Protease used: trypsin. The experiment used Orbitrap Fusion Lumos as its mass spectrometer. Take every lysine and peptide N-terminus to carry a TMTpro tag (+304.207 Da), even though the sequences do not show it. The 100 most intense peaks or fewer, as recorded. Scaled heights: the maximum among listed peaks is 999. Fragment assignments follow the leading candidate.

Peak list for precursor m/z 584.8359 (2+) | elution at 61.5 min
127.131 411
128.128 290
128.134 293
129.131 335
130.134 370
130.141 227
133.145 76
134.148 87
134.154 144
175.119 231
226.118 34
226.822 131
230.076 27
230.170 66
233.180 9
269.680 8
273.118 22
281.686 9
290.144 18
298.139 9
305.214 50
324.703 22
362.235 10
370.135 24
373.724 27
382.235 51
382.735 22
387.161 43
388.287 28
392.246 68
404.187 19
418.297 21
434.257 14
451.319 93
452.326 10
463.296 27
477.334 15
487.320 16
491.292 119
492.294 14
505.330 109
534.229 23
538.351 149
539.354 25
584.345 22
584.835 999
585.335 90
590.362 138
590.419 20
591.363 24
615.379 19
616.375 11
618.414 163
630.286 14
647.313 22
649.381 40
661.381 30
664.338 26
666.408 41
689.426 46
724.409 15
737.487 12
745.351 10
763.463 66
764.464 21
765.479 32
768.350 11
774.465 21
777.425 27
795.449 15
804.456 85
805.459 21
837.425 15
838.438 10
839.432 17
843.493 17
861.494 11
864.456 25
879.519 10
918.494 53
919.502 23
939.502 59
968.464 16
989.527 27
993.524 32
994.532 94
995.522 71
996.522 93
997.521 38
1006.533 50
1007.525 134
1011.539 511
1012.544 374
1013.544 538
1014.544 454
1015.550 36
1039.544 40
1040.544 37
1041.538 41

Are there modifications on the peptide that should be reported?
The answer is no.

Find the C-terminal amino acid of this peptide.
Arginine, symbol R.

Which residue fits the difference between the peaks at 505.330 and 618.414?
With a residue mass of 113.084, leucine or isoleucine (L/I) matches the gap of 113.084.

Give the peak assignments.
175.119 y(1) | 290.144 y(2) | 404.187 y(3) | 664.338 y(5) | 777.425 y(6) | 392.246 b(1) | 505.330 b(2) | 618.414 b(3) | 765.479 b(4) | 879.519 b(5) | 273.118 y(2)-NH3 | 387.161 y(3)-NH3 | 534.229 y(4)-NH3 | 647.313 y(5)-NH3 | 487.320 b(2)-H2O | 477.334 a(2) | 590.419 a(3) | 737.487 a(4) | 584.835 prec++ | 305.214 intact tag | 127.131 reporter ion | 128.128 reporter ion | 128.134 reporter ion | 129.131 reporter ion | 130.134 reporter ion | 130.141 reporter ion | 133.145 reporter ion | 134.148 reporter ion | 134.154 reporter ion | 585.335 prec++ isotope

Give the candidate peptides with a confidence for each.
1. SILFNDR (confident)
Likely also present: WVVDNAPQSK/3 at m/z 584.67, with 451.319 y(1) | 538.351 y(2) | 590.362 b(2) | 666.408 y(3) | 689.426 b(3) | 763.463 y(4) | 804.456 b(4) | 918.494 b(5)